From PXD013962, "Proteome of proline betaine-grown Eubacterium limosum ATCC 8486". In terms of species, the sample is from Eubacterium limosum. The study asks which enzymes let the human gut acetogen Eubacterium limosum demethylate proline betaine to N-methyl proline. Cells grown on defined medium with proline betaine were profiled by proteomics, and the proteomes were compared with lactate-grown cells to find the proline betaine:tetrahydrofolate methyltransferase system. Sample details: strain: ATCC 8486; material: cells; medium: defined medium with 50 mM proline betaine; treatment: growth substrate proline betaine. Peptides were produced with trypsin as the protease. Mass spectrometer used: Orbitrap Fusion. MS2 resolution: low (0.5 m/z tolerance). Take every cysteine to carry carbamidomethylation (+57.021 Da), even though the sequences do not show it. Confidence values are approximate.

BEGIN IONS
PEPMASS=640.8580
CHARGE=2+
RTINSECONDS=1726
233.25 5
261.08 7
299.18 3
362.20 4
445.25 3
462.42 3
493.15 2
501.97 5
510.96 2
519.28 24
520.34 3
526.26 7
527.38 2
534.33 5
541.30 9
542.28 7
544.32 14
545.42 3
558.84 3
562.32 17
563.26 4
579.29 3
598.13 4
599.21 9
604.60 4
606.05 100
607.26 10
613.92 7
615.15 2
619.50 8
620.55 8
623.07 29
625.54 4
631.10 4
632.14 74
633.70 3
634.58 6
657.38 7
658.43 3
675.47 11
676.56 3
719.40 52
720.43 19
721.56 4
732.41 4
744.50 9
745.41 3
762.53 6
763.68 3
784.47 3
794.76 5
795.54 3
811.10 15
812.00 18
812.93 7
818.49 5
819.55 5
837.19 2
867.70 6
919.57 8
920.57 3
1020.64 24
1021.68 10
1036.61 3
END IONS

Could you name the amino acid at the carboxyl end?
K (lysine).

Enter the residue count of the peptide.
Residues: 12.

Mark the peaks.
- 462.42: y4+
- 519.28: y5+
- 606.05: y6+
- 719.40: y7+
- 818.49: y8+
- 919.57: y9+
- 1020.64: y10+
- 261.08: b2+
- 362.20: b3+
- 562.32: b5+
- 675.47: b6+
- 762.53: b7+
- 544.32: b5-H2O+
- 657.38: b6-H2O+
- 744.50: b7-H2O+
- 233.25: a2+
- 534.33: a5+
- 632.14: parent-H2O++
- 520.34: y5+ isotope
- 545.42: b5-H2O+ isotope
- 563.26: b5+ isotope
- 658.43: b6-H2O+ isotope
- 676.56: b6+ isotope
- 720.43: y7+ isotope
- 745.41: b7-H2O+ isotope
- 763.68: b7+ isotope
- 920.57: y9+ isotope
- 1021.68: y10+ isotope

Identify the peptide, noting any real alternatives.
FLTTVLSGDTVK (confidence 0.99)

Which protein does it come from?
protein adenylyltransferase (B2M23_16575, A0AAC9W4L1), residues 249 to 260.

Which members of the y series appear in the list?
y4, y5, y6, y7, y8, y9 and y10.

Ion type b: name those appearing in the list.
b2, b3, b5, b6 and b7.

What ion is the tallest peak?
The peak at m/z 606.05 is assigned to y6+, which represents the last 6 residues (SGDTVK), charge 1+.